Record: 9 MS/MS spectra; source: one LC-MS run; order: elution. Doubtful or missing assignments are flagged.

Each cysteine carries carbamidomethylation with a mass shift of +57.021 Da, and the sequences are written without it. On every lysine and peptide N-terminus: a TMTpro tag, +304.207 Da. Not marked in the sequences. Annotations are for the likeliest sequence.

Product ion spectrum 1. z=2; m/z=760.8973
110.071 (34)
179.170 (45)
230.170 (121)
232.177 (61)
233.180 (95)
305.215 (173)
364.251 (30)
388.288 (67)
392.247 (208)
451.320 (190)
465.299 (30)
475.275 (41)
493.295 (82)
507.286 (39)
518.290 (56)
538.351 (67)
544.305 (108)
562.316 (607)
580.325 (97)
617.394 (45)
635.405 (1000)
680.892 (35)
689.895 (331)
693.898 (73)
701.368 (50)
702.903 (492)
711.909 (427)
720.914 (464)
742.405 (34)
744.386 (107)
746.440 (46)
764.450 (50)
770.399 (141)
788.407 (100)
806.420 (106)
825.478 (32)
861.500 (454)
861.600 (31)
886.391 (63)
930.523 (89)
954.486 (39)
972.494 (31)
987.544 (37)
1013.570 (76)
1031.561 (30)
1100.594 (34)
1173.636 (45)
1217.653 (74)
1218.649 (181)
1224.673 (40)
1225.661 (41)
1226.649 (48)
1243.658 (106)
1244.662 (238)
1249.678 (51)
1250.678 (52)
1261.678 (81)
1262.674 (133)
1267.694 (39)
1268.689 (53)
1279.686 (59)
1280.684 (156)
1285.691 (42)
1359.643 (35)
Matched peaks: 305.22 cleaved tag, 364.25 a1+, 392.25 b1+, 451.32 y1+, 465.30 a2+, 493.30 b2+, 538.35 y2+, 562.32 b3-H3PO4+, 617.39 y3-H2O+, 635.41 y3+, 711.91 precursor-H3PO4++, 746.44 y4-H2O+, 764.45 y4+, 788.41 b5-H3PO4+, 861.50 y5+, 886.39 b5+, 930.52 y6-H3PO4+, 972.49 b7-H3PO4+, 1031.56 y7-H3PO4+
Interpretation: STS[Phospho]PEPSK (0.99)
Chemical formula: C50[13C]14H108N11[15N]4O24P; From protein: Protein SON (SON, P18583); Species: Homo sapiens; Precursor neutral mass: 1519.780 Da

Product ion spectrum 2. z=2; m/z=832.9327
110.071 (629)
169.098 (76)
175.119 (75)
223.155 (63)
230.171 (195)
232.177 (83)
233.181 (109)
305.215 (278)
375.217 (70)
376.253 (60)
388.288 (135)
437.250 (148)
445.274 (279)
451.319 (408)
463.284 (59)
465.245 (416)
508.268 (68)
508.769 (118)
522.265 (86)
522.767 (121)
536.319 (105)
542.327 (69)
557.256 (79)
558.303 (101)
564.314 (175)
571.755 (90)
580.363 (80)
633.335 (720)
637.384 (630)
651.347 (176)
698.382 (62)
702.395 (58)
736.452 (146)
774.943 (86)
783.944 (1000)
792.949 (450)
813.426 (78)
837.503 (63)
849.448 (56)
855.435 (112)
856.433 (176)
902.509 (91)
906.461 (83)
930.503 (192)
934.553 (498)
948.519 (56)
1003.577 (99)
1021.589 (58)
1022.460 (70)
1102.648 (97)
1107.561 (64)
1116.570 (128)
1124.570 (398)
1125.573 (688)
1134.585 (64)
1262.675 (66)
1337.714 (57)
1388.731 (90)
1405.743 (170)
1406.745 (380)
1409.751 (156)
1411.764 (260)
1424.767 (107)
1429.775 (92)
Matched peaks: 305.22 cleaved tag, 437.25 a1+, 451.32 y1+, 465.25 b1+, 536.32 a2+, 564.31 b2+, 580.36 y2+, 633.34 b3-H3PO4+, 637.38 y3+, 736.45 y4+, 783.94 precursor-H3PO4++, 837.50 y5+, 930.50 b6-H3PO4+, 934.55 y6+, 1003.58 y7-H3PO4+, 1102.65 y8-H3PO4+, 1116.57 b8-H3PO4+
Interpretation: CVS[Phospho]PTVGEK (0.99)
Chemical formula: C56[13C]14H120N13[15N]4O24PS; From protein: Very large A-kinase anchor protein (CRYBG3, Q68DQ2); Species: Homo sapiens; Precursor neutral mass: 1663.851 Da

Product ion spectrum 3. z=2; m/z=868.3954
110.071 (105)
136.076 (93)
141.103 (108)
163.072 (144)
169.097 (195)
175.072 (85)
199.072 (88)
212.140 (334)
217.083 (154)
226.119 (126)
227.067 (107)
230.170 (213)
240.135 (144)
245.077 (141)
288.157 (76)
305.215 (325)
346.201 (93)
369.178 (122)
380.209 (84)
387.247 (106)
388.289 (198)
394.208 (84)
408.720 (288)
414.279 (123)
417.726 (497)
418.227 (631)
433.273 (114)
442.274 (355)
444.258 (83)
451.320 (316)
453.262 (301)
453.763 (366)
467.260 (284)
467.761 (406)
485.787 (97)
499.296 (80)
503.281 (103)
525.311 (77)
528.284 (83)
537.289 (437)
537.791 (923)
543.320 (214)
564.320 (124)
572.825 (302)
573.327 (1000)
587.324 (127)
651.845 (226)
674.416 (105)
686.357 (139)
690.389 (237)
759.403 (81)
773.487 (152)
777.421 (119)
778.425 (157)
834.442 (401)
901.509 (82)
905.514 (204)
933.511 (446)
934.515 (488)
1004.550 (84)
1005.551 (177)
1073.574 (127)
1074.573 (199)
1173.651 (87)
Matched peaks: 110.07 immonium H, 163.07 y2+, 305.22 cleaved tag, 414.28 a1+, 442.27 b1+, 525.31 b2-H2O+, 537.29 b8-H3PO4++, 543.32 b2+, 690.39 b3+, 777.42 b4+, 834.44 b5+, 905.51 a6+, 933.51 b6+, 934.52 b6+ isotope, 1004.55 b7+, 1073.57 b8-H3PO4+
Interpretation: HTFSGVAS[Phospho]VESSSG (0.95)
Chemical formula: C64[13C]7H112N17[15N]2O29P; From protein: Alpha-2-HS-glycoprotein (AHSG, P12763); Species: Bos taurus; Precursor neutral mass: 1734.776 Da

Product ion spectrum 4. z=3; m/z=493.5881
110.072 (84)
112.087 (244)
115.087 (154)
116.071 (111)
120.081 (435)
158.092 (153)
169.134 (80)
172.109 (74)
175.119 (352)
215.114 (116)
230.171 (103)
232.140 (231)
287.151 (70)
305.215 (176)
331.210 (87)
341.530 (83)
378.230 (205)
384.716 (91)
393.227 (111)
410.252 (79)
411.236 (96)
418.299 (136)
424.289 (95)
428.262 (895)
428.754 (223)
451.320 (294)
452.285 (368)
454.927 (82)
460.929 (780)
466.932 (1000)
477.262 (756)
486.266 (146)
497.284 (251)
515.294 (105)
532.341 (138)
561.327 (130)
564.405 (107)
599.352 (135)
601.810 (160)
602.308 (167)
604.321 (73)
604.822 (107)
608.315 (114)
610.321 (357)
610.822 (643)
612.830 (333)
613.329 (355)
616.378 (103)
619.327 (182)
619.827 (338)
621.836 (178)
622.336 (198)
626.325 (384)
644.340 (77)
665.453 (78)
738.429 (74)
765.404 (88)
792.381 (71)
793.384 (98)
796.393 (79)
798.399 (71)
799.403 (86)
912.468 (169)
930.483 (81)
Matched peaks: 112.09 immonium R-NH3, 120.08 immonium F, 158.09 y1-NH3+, 175.12 y1+, 215.11 y2-NH3+, 232.14 y2+, 305.22 cleaved tag, 331.21 y3+, 378.23 b3++, 410.25 y4-H2O+, 411.24 y4-NH3+, 424.29 a1+, 428.26 y4+, 452.29 b1+, 460.93 precursor-H3PO4+++, 477.26 b5-H3PO4++, 497.28 y5-H3PO4+, 599.35 b2+, 626.33 y6-H3PO4+, 738.43 b3-NH3+
Interpretation: FFRES[Phospho]PVGR (0.99)
Chemical formula: C58[13C]7H101N16[15N]2O19P; From protein: Periphilin-1 (PPHLN1, Q8NEY8); Species: Homo sapiens; Precursor neutral mass: 1477.742 Da

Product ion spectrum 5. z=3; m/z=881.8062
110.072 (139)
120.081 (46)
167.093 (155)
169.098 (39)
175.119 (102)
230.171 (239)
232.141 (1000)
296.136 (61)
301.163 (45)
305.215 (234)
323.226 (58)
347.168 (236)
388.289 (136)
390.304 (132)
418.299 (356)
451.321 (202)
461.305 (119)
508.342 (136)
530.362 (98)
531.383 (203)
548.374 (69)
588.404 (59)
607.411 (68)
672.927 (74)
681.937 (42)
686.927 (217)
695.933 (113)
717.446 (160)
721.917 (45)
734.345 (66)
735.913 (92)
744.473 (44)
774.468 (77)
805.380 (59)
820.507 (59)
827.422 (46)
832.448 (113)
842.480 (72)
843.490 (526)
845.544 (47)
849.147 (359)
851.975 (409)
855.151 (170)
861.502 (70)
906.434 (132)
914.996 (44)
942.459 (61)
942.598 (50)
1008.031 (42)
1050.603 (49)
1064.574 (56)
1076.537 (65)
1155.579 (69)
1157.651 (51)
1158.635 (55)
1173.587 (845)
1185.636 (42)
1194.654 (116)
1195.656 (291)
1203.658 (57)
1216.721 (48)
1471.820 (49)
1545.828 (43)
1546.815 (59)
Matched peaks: 175.12 y1+, 232.14 y2+, 305.22 cleaved tag, 347.17 y3+, 390.30 a1+, 418.30 b1+, 530.36 int PK, 531.38 b2+, 588.40 b3+, 686.93 b8-H2O++, 695.93 b8++, 717.45 b4+, 734.35 y7+, 774.47 b5+, 805.38 y8+, 820.51 b11-H2O++, 843.49 b6-H2O+, 849.15 precursor-H3PO4+++, 861.50 b6+, 915.00 y16-H3PO4++, 1008.03 y18-H3PO4++, 1050.60 b16-H3PO4++, 1064.57 y19-H3PO4++, 1155.58 y12-H3PO4+, 1157.65 b18-H3PO4++
Interpretation: LLGEGSPKPGIT[Phospho]ASSNVN[Deamidated]GR (0.90)
Chemical formula: C98[13C]14H190N27[15N]4O39P; From protein: E3 ubiquitin-protein ligase CBL-B (CBLB, Q13191); Species: Homo sapiens; Precursor neutral mass: 2642.397 Da

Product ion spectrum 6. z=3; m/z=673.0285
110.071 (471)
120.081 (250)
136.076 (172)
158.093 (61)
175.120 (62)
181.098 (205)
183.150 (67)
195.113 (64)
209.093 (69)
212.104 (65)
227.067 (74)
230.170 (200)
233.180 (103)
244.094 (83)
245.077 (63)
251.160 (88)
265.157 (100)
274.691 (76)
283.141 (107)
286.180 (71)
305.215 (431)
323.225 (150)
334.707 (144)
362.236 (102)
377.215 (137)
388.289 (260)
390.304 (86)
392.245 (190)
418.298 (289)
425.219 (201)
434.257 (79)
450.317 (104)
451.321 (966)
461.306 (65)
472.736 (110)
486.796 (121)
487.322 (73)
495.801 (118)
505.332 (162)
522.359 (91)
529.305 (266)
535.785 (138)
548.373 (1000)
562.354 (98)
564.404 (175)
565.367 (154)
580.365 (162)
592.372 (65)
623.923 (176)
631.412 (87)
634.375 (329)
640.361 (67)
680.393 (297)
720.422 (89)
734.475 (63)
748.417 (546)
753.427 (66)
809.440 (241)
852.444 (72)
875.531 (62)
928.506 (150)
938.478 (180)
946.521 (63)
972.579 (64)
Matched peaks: 120.08 immonium F, 274.69 y2++, 305.22 cleaved tag, 392.25 b1+, 451.32 y1+, 486.80 y6-H3PO4++, 487.32 b2-H2O+, 505.33 b2+, 535.79 y6++, 548.37 y2+, 631.41 y3-H3PO4+, 634.38 b3+, 720.42 a4+, 748.42 b4+, 875.53 y5-H3PO4+, 928.51 b6-H2O+, 946.52 b6+, 972.58 y6-H3PO4+
Interpretation: SLENPTPPFT[Phospho]PK isolated at M+1 (0.98)
Chemical formula: C77[13C]14H145N16[15N]4O28P; From protein: Rho guanine nucleotide exchange factor 11 (ARHGEF11, O15085); Species: Homo sapiens; Precursor neutral mass: 2016.064 Da (M+1 peak)

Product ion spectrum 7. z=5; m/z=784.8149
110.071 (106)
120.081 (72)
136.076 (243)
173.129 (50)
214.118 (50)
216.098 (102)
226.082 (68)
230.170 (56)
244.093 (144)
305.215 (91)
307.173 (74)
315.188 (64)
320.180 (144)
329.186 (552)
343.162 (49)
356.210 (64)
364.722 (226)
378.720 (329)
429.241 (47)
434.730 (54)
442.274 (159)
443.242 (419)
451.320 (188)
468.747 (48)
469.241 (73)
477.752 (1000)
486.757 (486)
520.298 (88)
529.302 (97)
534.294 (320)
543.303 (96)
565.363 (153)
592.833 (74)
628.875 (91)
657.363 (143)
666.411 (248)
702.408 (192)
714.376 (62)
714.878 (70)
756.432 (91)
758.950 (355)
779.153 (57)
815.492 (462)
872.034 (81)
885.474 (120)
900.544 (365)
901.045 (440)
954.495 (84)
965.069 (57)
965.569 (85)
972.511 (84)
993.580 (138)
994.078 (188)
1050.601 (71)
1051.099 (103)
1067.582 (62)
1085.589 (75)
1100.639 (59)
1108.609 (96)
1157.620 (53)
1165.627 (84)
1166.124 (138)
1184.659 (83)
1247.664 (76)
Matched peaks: 110.07 immonium H, 120.08 immonium F, 136.08 immonium Y, 214.12 int NV, 216.10 int TN, 226.08 int NE-H2O, 244.09 int NE, 305.22 cleaved tag, 320.18 b3-H2O++, 329.19 b3++, 343.16 int NVE, 378.72 b4++, 434.73 b5-NH3++, 442.27 b1+, 443.24 b5++, 451.32 y1+, 477.75 b6-H2O++, 486.76 b6++, 534.29 b7-H2O++, 543.30 b7++, 565.36 y2+, 592.83 b8++, 628.88 y8++, 657.36 b3+, 666.41 y3+, 702.41 y9++, 714.38 b10++, 714.88 b10++ isotope, 756.43 b4+, 758.95 y10++, 815.49 y11++, 872.03 y12++, 885.47 b5+, 900.54 y13++, 901.05 y13++ isotope, 954.50 b6-H2O+, 965.07 y14++, 965.57 y14++ isotope, 972.51 b6+, 993.58 y15++, 994.08 y15++ isotope, 1050.60 y16++, 1051.10 y16++ isotope, 1067.58 b7-H2O+, 1085.59 b7+, 1100.64 y7+, 1165.63 y18++, 1166.12 y18++ isotope, 1184.66 b8+
Interpretation: HTNVESLVNEYDDNGEGIILFRPSHLTNK (0.99)
Chemical formula: C160[13C]14H273N43[15N]4O55; From protein: Protein disulfide-isomerase A3 (PDIA3, P30101); Species: Homo sapiens; Precursor neutral mass: 3919.038 Da

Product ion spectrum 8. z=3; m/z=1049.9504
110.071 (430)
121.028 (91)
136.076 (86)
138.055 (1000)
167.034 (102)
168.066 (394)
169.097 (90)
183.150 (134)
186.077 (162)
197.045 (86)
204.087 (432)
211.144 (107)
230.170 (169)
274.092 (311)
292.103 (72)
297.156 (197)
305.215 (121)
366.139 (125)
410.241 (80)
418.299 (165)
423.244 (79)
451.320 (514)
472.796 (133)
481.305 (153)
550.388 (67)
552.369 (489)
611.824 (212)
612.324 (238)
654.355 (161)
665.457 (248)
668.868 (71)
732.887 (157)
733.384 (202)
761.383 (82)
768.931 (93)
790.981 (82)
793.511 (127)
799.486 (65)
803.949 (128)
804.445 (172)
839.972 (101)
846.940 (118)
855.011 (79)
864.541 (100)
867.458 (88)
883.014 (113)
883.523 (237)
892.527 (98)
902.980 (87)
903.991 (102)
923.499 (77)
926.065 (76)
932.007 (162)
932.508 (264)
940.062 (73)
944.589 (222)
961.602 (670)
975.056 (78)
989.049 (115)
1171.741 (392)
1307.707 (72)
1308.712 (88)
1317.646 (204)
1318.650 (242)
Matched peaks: 297.16 int PAQ, 305.22 cleaved tag, 410.24 int LPAQ, 418.30 b1+, 451.32 y1+, 472.80 b6-H3PO4++, 481.31 y6++, 552.37 y2+, 654.36 b9-H2O++, 665.46 y3+, 793.51 y4+, 803.95 b12++, 804.45 b12++ isotope, 864.54 y5+, 883.01 b15-H3PO4++, 883.52 b15-H3PO4++ isotope, 923.50 b15-NH3++, 932.01 b15++, 932.51 b15++ isotope, 944.59 b6-H3PO4+, 961.60 y6+, 1171.74 y8+, 1307.71 b9-H2O+, 1308.71 b9-H2O+ isotope
Interpretation: LSLTRS[Phospho]PVSPLAAQGIPLPAQLTK isolated at M+1 (0.55); else LSLTRS[Phospho]PVSPLAAQ[Deamidated]GIPLPAQLTK (0.20); else LS[Phospho]LTRSPVSPLAAQGIPLPAQLTK isolated at M+1 (0.10); else LSLT[Phospho]RSPVSPLAAQGIPLPAQLTK isolated at M+1 (0.05)
From protein: BTB/POZ domain-containing protein KCTD15 (KCTD15, Q96SI1); Species: Homo sapiens; Precursor neutral mass: 3146.829 Da (M+1 peak)

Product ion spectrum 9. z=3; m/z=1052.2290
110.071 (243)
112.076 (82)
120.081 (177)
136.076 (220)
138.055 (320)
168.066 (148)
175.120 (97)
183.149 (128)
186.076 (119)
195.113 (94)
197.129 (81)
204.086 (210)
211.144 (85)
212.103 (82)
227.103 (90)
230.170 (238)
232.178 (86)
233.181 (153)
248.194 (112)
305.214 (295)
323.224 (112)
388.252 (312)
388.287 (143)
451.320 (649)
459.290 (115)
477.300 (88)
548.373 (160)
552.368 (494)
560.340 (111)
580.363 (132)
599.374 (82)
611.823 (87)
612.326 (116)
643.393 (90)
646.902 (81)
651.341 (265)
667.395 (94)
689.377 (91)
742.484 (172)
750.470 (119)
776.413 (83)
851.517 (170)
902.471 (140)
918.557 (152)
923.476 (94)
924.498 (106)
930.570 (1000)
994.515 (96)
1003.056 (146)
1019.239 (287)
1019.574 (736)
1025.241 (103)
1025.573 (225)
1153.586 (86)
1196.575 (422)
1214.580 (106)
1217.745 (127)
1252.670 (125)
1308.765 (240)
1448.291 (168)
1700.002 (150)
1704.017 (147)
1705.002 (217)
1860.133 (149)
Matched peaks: 120.08 immonium F, 136.08 immonium Y, 305.21 cleaved tag, 451.32 y1+, 459.29 b2-H2O+, 477.30 b2+, 552.37 y2+, 560.34 b3-H3PO4+, 643.39 int PILYR, 667.40 y3+, 689.38 b4-H3PO4+, 776.41 b5-H3PO4+, 851.52 y5+, 923.48 b6-H3PO4+, 930.57 y14++, 994.52 b7-H3PO4+, 1019.24 precursor-H3PO4+++, 1019.57 precursor-H3PO4+++ isotope, 1196.58 b9-H3PO4+, 1217.75 y9+, 1252.67 b21-H3PO4++, 1860.13 y14+
Interpretation: TAT[Phospho]ESFASDPILYRPVAVALDTK isolated at M+1 (0.45); else T[Phospho]ATESFASDPILYRPVAVALDTK isolated at M+1 (0.35); else TATES[Phospho]FASDPILYRPVAVALDTK isolated at M+1 (0.15)
Same sequence; the site is what is uncertain.
From protein: Pyruvate kinase PKM (PKM, P14618); Species: Homo sapiens; Precursor neutral mass: 3153.665 Da (M+1 peak)

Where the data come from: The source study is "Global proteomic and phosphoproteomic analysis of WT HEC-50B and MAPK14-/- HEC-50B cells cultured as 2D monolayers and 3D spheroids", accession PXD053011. Sample: Homo sapiens. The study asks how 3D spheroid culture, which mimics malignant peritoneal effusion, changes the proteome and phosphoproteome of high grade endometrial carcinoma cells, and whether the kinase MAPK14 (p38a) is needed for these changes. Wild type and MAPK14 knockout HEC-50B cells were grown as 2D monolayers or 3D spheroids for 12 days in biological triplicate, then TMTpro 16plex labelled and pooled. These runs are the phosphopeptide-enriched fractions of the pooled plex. The sample: strain: HEC-50B; material: cells; time: 12 days culture; extract: phosphopeptides (Fe-NTA enrichment); mixed conditions: wild type and MAPK14 knockout, 2D monolayer and 3D spheroid; fraction: 3. The protease here was trypsin. The instrument was Orbitrap Exploris 480, and the fragmentation method was HCD.